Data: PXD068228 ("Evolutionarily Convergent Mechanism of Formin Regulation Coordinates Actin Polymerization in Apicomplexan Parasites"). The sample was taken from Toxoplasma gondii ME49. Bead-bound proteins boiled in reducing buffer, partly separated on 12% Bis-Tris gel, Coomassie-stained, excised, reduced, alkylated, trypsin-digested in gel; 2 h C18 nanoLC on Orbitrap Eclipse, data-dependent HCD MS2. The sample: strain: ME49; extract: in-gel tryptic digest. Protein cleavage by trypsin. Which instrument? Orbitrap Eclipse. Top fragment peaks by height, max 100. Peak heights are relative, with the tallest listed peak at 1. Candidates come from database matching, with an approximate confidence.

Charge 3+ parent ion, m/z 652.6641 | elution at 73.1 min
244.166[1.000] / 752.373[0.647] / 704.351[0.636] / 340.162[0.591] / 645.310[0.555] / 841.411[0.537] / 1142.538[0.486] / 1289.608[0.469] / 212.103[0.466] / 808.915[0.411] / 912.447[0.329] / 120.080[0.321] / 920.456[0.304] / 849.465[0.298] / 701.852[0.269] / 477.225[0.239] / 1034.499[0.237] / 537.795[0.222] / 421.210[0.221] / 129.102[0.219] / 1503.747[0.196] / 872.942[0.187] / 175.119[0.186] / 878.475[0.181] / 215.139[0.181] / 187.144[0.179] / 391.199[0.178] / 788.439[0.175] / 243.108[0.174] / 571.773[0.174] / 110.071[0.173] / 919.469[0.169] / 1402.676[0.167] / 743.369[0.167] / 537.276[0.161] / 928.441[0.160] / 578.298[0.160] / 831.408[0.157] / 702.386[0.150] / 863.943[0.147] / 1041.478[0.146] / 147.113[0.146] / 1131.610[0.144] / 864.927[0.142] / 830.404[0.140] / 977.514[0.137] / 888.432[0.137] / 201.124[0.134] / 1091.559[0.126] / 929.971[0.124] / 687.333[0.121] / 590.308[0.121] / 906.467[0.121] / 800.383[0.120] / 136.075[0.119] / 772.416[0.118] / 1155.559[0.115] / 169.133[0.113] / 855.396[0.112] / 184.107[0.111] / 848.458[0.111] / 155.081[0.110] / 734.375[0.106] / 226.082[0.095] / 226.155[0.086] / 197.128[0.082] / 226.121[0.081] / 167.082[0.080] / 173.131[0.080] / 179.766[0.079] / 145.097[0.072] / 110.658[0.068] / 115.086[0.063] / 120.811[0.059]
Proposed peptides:
  PNQITIFTEAHNIAC(+57.02)AR, 0.99
PTMs: carbamidomethylation on C15
Calculated monoisotopic mass: 1954.9683 Da
Intensity explained: 54%
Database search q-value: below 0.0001
From protein: DEP domain-containing protein (TGME49_277790, S8G1F7)
Residues: 2-18
Organism: Toxoplasma gondii
Order not shown by the fragments: T8-E9, A14-A16
What each peak is:
imm. H	110.07
imm. F	120.08
y1	175.12
a2	184.11
IT-CO internal	187.14
IT-H2O internal	197.13
b2	212.10
IT internal	215.14
NQ internal	243.11
b3	340.16
y7++	421.21
y4	477.23
y10++	571.77
y5	590.31
y11++	645.31
y12++	701.85
y6	704.35
y13-H2O++	743.37
y13++	752.37
y14++	808.92
y7	841.41
y15-H2O++	863.94
y15++	872.94
y8	912.45
y16++	929.97
y10	1142.54
y11	1289.61
y13	1503.75